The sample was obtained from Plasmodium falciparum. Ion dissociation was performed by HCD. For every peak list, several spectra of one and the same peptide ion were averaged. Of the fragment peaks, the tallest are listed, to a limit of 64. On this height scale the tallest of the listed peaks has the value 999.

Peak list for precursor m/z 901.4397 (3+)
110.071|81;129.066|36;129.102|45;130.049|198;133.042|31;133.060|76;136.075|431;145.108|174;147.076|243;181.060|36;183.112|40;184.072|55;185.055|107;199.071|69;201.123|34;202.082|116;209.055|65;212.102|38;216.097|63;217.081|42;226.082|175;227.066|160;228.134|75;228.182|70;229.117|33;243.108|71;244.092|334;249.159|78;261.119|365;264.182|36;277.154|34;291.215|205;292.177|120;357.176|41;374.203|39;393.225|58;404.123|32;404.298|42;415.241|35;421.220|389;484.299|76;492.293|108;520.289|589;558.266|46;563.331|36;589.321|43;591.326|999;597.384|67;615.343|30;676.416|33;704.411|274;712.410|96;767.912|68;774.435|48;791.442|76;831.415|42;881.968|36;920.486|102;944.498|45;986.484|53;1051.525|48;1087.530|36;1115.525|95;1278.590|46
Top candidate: (itraq4)-FEVAISEMPNK(itraq4)IDC(cam)NEYINQ
Certainty: 0.99
Could also be: n/a
Mods: an iTRAQ 4-plex tag on the N-terminus, an iTRAQ 4-plex tag on K11 and carbamidomethylation on C14; Elemental formula: C112[13C]6H184N28[15N]2O38S2; Calculated monoisotopic mass: 2701.2971 Da; Share of listed intensity explained: 76%; Backbone bonds with an ion: 13 of 19
Marked peaks:
110.071|81 [unknown];129.066|36 [y1-H2O];129.102|45 [unknown];130.049|198 [y1-NH3];133.042|31 [imm C(cam)];133.060|76 [unknown];136.075|431 [imm Y];145.108|174 [whole tag];147.076|243 [y1];181.060|36 [unknown];183.112|40 [internal-IS-H2O];184.072|55 [unknown];185.055|107 [unknown];199.071|69 [internal-SE-H2O];201.123|34 [internal-IS];202.082|116 [unknown];209.055|65 [unknown];212.102|38 [internal-PN];216.097|63 [unknown];217.081|42 [internal-SE];226.082|175 [unknown];227.066|160 [unknown];228.134|75 [internal-IN];228.182|70 [unknown];229.117|33 [internal-EV];243.108|71 [y2-H2O];244.092|334 [y2-NH3];249.159|78 [internal-YI-CO];261.119|365 [y2];264.182|36 [a1];277.154|34 [internal-YI];291.215|205 [unknown];292.177|120 [b1];357.176|41 [y3-NH3];374.203|39 [y3];393.225|58 [a2];404.123|32 [internal-C(cam)NE];404.298|42 [unknown];415.241|35 [unknown];421.220|389 [b2];484.299|76 [internal-PNK(itraq4)];492.293|108 [a3];520.289|589 [b3];558.266|46 [unknown];563.331|36 [a4];589.321|43 [unknown];591.326|999 [b4];597.384|67 [internal-PNK(itraq4)I];615.343|30 [internal-MPNK(itraq4)];676.416|33 [a5];704.411|274 [b5];712.410|96 [internal-PNK(itraq4)ID];767.912|68 [b11(2+)];774.435|48 [unknown];791.442|76 [b6];831.415|42 [unknown];881.968|36 [b13(2+)];920.486|102 [b7];944.498|45 [unknown];986.484|53 [unknown];1051.525|48 [b8];1087.530|36 [unknown];1115.525|95 [unknown];1278.590|46 [unknown]